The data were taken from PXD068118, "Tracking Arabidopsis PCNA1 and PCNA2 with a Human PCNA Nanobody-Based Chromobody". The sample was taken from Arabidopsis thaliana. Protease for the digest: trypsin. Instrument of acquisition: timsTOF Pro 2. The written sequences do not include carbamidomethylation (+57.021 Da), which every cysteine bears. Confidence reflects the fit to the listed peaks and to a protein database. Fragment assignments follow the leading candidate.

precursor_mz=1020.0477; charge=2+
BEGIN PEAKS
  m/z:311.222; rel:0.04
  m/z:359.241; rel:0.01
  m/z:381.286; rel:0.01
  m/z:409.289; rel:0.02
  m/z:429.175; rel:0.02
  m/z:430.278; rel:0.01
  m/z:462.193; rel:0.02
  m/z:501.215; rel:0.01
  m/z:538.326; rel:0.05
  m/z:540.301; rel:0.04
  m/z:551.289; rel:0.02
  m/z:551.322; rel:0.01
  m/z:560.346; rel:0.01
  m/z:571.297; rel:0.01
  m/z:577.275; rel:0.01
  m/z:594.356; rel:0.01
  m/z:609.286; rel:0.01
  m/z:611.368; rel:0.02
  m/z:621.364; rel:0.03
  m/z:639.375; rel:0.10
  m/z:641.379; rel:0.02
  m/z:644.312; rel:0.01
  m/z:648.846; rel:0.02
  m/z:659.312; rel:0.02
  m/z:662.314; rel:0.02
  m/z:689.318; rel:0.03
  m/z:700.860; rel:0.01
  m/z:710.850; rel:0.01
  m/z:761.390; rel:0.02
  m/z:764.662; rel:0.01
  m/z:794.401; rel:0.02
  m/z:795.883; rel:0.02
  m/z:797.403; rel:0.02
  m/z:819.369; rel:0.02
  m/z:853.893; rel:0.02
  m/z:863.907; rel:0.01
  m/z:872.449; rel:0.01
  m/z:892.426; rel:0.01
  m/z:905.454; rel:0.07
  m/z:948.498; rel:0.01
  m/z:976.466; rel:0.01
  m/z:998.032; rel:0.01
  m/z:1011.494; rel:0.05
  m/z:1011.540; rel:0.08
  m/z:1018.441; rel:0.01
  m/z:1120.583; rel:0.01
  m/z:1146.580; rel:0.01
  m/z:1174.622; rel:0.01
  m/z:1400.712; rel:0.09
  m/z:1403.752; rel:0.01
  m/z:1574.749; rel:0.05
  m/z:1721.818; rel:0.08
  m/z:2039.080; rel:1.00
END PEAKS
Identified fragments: y3 +IAR at 359.241; y4 +A at 430.278; y11 at 1174.622; y13 +PE at 1400.712; y13^2+ at 700.860; y16^2+ +LET at 872.449; b4 at 409.289; b5 +E at 538.326; b6 +T at 639.375; b6-18 at 621.364; a4 at 381.286; prec-17^2+ at 1011.540; prec at 2039.080
Possible peptides:
1) VPVLETPEGPIFESNAIAR: good, 90%
Mods: none; Calculated mass: 2038.0735 Da; Precursor error: +3.6 ppm; Share of listed intensity explained: 63%; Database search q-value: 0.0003; Measured neutral mass: 2038.081 Da; Order not shown by the fragments: V1-V3, P7-E8, G9-N15, I17-R19